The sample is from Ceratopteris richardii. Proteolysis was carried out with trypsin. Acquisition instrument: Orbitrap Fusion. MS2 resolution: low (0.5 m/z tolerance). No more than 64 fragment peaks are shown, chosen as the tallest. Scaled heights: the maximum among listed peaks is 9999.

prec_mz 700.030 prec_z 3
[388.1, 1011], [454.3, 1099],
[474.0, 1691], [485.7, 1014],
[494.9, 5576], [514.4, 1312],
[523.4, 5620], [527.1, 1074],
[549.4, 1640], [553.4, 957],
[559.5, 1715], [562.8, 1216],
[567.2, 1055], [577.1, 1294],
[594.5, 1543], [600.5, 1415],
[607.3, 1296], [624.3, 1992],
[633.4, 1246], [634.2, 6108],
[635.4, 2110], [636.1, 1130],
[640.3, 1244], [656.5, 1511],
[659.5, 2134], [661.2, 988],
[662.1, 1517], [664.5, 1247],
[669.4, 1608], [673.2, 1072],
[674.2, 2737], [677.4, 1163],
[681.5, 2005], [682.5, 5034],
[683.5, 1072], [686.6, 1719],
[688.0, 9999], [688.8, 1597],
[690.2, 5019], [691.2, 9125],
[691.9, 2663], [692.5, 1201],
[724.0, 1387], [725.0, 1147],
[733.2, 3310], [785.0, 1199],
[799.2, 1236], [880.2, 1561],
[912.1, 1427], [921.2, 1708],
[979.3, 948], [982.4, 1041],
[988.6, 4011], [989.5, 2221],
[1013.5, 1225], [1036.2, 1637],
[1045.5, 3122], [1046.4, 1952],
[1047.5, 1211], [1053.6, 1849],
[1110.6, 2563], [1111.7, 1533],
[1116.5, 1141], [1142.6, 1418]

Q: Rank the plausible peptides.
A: EKPVIGTVSAAGPGTVGEDGTR
Certainty: 99%

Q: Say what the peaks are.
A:
| m/z | ion |
|---|---|
| 634.2 | y6 |
| 733.2 | y7 |
| 988.6 | y10 |
| 494.9 | y10^2+ |
| 1045.5 | y11 |
| 523.4 | y11^2+ |
| 1116.5 | y12 |
| 594.5 | y13^2+ |
| 921.2 | y20^2+ |
| 454.3 | b4 |
| 567.2 | b5 |
| 624.3 | b6 |
| 1053.6 | b11 |
| 1110.6 | b12 |
| 607.3 | b6-NH3 |
| 724.0 | b16-H2O^2+ |
| 912.1 | b20^2+ or y20-H2O^2+ |
| 635.4 | y6 isotope |
| 989.5 | y10 isotope |
| 1046.4 | y11 isotope |
| 1111.7 | b12 isotope |

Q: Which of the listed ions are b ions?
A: b4, b5, b6, b11 and b12.

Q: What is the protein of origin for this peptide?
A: 20 kDa chaperonin, chloroplastic (KP509_14G038800, A0A8T2T793), residues 187 to 208.